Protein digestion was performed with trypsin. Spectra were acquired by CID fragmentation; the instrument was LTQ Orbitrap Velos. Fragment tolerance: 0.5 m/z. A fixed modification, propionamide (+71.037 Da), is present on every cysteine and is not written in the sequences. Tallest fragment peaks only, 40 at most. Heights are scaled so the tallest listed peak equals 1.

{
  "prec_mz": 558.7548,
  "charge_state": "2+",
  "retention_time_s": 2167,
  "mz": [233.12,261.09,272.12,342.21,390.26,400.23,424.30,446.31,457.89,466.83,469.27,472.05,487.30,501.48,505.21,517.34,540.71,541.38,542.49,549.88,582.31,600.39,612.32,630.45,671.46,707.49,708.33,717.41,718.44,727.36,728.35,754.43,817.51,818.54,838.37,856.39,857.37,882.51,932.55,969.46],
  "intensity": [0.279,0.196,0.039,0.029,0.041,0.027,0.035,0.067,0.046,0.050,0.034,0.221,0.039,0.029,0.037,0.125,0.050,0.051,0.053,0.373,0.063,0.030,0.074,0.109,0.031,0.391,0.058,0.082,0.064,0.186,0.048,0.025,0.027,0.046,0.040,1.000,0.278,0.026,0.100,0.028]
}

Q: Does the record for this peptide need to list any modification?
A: No, none to report.

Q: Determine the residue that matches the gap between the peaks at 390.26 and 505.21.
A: Observed difference: 114.95. Matching residue: aspartate (D). Residue mass: 115.03.

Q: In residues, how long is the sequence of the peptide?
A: The peptide has 10 residues.

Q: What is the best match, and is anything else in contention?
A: FIEDGMYGGK, probability 99%

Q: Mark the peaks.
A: 424.30: y4, 612.32: y6 +GM, 727.36: y7 +D, 856.39: y8 +E, 969.46: y9 +I, 390.26: b3 +FIE, 505.21: b4 +D, 487.30: b4-H2O, 233.12: a2, 261.09: y3 or b2, 549.88: p-H2O 2+, 728.35: y7 M+1, 857.37: y8 M+1